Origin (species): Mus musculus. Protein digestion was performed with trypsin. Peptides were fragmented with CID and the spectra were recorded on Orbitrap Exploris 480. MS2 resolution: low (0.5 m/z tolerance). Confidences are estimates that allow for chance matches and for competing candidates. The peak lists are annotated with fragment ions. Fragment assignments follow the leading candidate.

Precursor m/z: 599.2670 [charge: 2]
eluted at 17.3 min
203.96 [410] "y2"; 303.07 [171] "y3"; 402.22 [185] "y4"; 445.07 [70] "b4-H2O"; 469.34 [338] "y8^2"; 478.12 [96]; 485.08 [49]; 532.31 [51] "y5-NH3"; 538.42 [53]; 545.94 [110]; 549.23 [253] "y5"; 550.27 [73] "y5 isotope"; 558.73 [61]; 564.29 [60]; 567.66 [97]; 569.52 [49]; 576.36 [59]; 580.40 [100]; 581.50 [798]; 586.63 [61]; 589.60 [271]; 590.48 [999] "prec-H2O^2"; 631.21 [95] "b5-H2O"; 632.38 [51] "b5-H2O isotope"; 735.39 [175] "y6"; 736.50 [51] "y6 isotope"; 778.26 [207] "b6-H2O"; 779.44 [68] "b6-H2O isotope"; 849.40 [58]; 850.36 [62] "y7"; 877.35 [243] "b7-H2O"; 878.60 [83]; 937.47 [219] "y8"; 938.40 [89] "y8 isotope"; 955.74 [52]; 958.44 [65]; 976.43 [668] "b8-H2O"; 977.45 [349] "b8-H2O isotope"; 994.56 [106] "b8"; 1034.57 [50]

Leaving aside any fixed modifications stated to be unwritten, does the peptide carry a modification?
Yes, namely oxidation on M6.

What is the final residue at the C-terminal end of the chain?
Lysine [K].

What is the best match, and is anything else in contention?
* EMSDWM[Oxidation]VVGK	firm, 99%